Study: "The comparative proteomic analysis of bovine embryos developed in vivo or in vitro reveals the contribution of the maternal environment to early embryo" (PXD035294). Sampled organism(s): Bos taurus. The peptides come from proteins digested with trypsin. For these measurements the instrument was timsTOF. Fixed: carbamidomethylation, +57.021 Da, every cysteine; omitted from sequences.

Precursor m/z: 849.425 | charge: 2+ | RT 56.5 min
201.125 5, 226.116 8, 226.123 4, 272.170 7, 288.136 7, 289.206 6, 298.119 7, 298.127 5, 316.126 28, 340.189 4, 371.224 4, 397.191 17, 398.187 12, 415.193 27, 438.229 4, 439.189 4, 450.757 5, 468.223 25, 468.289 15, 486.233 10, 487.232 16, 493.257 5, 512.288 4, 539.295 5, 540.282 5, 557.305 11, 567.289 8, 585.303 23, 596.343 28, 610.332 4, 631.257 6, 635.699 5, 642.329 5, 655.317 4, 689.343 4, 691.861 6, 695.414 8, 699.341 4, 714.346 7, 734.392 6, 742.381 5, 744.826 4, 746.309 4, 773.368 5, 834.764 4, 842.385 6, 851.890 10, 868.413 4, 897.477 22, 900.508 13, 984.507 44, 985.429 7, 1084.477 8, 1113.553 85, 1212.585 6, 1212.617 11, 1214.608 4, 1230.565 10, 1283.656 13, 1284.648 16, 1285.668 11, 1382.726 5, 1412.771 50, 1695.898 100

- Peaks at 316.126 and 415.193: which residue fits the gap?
  Gap of 99.067 observed, consistent with residue mass 99.068 for valine (V).

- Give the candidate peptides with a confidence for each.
  EWVAVESDSVQPVPR
Match confidence: 99%

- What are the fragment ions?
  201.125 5 none, 226.116 8 internal QP, 226.123 4 none, 272.170 7 y2+, 288.136 7 a2+, 289.206 6 none, 298.119 7 b2-H2O+, 298.127 5 none, 316.126 28 b2+, 340.189 4 none, 371.224 4 none, 397.191 17 b3-H2O+, 398.187 12 none, 415.193 27 b3+, 438.229 4 none, 439.189 4 none, 450.757 5 none, 468.223 25 b4-H2O+, 468.289 15 y4+, 486.233 10 b4+, 487.232 16 none, 493.257 5 none, 512.288 4 none, 539.295 5 none, 540.282 5 none, 557.305 11 a5+, 567.289 8 b5-H2O+, 585.303 23 b5+, 596.343 28 y5+, 610.332 4 none, 631.257 6 none, 635.699 5 none, 642.329 5 y12++, 655.317 4 none, 689.343 4 none, 691.861 6 y13++, 695.414 8 y6+, 699.341 4 none, 714.346 7 b6+, 734.392 6 none, 742.381 5 none, 744.826 4 none, 746.309 4 none, 773.368 5 none, 834.764 4 none, 842.385 6 none, 851.890 10 none, 868.413 4 none, 897.477 22 y8+, 900.508 13 none, 984.507 44 y9+, 985.429 7 b9-H2O+, 1084.477 8 b10-H2O+, 1113.553 85 y10+, 1212.585 6 none, 1212.617 11 y11+, 1214.608 4 none, 1230.565 10 b11+, 1283.656 13 y12+, 1284.648 16 none, 1285.668 11 none, 1382.726 5 y13+, 1412.771 50 none, 1695.898 100 none

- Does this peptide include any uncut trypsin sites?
  Zero.

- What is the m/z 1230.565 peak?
  The signal at m/z 1230.565 corresponds to b11+, namely the first 11 residues (EWVAVESDSVQ), charge 1+.